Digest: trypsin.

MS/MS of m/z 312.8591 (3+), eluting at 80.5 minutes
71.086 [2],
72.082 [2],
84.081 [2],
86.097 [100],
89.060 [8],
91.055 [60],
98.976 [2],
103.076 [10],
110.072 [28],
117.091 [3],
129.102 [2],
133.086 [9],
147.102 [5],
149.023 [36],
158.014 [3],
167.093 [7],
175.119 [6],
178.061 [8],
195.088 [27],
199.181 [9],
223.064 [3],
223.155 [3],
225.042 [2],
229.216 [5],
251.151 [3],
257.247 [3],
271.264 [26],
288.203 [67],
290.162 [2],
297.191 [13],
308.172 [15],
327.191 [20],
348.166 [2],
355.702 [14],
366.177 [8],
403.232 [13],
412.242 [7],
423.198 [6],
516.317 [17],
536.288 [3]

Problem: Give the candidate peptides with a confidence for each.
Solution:
1. LLGHIDLR - 99%

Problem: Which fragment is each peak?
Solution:
- 175.119: y1
- 288.203: y2
- 403.232: y3
- 516.317: y4
- 327.191: y5(2+)
- 355.702: y6(2+)
- 412.242: y7(2+)
- 199.181: a2
- 167.093: int GH-28
- 195.088: int GH
- 223.155: int HI-28
- 251.151: int HI
- 308.172: int LGH
- 366.177: int HID
- 423.198: int GHID
- 86.097: imm L/I
- 110.072: imm H

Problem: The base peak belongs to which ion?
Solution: The peak at m/z 86.097 belongs to imm L/I, i.e. the immonium ion of leucine or isoleucine.

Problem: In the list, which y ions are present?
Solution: y1, y2, y3, y4, y5, y6 and y7.

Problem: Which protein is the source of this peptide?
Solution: ABC transporter ATP-binding protein (EGW01_04955, A0A2A6T1R5, Helicobacter pylori), residues 124 to 131 (shared; other genes: 24).